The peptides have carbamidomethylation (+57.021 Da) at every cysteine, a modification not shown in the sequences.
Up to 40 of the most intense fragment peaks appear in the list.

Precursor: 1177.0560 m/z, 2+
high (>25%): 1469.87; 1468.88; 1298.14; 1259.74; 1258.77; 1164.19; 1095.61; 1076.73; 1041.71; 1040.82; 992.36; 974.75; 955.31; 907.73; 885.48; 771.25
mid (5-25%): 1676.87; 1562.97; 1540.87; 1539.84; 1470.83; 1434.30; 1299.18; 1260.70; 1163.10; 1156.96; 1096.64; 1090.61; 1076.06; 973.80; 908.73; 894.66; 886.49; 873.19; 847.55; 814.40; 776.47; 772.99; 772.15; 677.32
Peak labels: 677.32 -> y7, 776.47 -> y8 +V, 847.55 -> y9 +A, 1090.61 -> y11 +GW, 1258.77 -> y13 +PA, 1468.88 -> y15 +PL, 1539.84 -> y16 +A, 992.36 -> y21++, 1040.82 -> y22++ +P, 1076.06 -> y23++ +A, 814.40 -> b9, 885.48 -> b10 +A, 1095.61 -> b12 +PL, 1676.87 -> b18, 886.49 -> b10 13C, 1096.64 -> b12 13C, 1259.74 -> y13 13C, 1469.87 -> y15 13C, 1540.87 -> y16 13C
Leading candidate: AMAPAGGEEAPLPAGWAVATDASGR (very likely)
Formula: C101H157N29O34S
Matched intensity: 57%
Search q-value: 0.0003
Observed mass: 2352.097 Da

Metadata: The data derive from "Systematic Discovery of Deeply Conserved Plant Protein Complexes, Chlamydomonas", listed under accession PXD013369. organism=Chlamydomonas reinhardtii. Conditions of this sample: run type: fraction series; strain: UTEX 2337 (cell wall-less); material: whole cells; extract: nuclear extract (CelLytic PN kit); method: size exclusion fractionation (BioSep-SEC-s4000), Orbitrap Fusion; fraction: 34. The protease here was trypsin. Expect fragment mass errors of up to 0.5 m/z.